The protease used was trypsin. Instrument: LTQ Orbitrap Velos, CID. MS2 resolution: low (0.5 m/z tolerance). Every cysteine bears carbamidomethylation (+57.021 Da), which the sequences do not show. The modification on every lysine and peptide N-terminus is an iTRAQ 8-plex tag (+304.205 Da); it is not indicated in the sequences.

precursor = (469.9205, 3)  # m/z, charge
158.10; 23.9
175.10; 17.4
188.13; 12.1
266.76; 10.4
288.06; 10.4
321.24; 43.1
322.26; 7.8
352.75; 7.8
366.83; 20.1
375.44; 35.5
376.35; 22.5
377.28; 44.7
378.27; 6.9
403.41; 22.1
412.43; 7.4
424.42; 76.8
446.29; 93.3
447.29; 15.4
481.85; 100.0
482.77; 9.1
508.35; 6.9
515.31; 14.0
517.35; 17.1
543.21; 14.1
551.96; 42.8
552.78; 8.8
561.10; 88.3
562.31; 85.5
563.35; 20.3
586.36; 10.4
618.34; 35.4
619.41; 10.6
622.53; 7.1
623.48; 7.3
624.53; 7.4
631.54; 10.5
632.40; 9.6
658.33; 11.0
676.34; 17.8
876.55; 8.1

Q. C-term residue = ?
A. Arginine, symbol R.

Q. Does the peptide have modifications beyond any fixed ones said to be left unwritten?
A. No, none.

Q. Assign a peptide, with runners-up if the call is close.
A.
#1 ARAEDDASLR (0.99)

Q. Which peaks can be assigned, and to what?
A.
y1-NH3	158.10
y1	175.10
y3++	188.13
b2++	266.76
y2	288.06
b4++	366.83
y3	375.44
y7++	403.41
b5++	424.42
y4	446.29
y4 isotope	447.29
b6++	481.85
b2-NH3	515.31
b8-H2O++	551.96
b8++ or y5	561.10
b3-NH3	586.36
y6-H2O	658.33
y6	676.34
y8	876.55

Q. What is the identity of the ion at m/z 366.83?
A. m/z 366.83, ion b4++, the first 4 residues (ARAE), charge 2+.

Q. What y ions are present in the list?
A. y1, y2, y3, y4, y6, y7 and y8.